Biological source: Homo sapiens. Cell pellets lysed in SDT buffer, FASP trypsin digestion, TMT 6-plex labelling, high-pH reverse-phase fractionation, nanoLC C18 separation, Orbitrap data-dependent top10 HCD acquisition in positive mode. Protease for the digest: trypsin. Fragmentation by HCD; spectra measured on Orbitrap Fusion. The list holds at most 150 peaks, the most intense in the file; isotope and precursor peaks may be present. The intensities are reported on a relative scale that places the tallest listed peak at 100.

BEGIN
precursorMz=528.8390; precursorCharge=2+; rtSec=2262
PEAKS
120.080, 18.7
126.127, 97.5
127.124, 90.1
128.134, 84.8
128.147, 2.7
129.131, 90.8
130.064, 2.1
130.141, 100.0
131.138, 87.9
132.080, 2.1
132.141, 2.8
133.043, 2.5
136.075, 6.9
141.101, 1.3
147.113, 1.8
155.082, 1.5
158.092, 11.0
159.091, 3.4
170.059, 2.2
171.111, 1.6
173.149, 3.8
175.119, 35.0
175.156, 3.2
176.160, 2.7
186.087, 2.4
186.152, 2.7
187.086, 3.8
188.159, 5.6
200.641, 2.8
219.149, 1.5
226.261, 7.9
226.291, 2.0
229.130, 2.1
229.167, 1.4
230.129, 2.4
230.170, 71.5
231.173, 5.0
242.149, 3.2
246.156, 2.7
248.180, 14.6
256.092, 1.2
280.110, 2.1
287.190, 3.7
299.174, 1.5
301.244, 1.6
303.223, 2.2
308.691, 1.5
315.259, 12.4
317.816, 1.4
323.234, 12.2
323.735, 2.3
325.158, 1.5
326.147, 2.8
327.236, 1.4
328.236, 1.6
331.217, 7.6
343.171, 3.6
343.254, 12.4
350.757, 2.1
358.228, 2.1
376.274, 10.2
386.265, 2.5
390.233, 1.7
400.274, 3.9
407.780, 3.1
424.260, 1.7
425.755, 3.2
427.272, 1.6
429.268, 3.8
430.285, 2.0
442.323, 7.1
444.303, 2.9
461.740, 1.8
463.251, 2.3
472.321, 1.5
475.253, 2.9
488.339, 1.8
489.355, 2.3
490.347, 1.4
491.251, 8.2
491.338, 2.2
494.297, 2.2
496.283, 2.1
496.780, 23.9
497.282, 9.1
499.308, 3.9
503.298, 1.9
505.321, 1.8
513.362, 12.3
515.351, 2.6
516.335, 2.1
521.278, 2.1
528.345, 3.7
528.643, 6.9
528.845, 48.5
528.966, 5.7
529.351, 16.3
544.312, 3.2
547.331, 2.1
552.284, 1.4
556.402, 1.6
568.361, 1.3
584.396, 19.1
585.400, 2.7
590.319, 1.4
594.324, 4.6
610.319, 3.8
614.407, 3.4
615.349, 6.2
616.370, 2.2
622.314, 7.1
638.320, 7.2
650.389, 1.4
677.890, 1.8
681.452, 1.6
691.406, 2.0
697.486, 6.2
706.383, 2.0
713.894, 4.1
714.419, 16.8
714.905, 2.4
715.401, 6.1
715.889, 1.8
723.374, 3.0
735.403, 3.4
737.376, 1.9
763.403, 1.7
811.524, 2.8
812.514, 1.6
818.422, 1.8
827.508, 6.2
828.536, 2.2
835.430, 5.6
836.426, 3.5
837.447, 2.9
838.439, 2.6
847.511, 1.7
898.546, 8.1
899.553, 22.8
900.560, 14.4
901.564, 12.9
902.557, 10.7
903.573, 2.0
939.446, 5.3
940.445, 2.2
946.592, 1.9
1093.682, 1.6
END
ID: [+229.1629]-IVAALNAR (prob. 99%)
Formula: C44[13C]4H86N13[15N]O12
Monoisotopic mass: 1055.6654 Da
Cleavages seen: 7 of 7
From protein: WD repeat-containing protein 46 (WDR46, O15213)
Marked peaks: reporter (126.13); reporter (127.12); reporter (128.13); reporter (129.13); reporter (130.14); reporter (131.14); reporter M+1 (132.14); y1-NH3 (158.09); y1 (175.12); y2-NH3 (229.13); intact tag (230.17); intact tag M+1 (231.17); int(VAA) (242.15); y2 (246.16); a1 (315.26); y3-NH3 (343.17); b1 (343.25); b2 (442.32); b3 (513.36); y5 (544.31); a4 (556.40); b4 (584.40); b4 M+1 (585.40); y6 (615.35); b5 (697.49); y7 (714.42); b6 (811.52)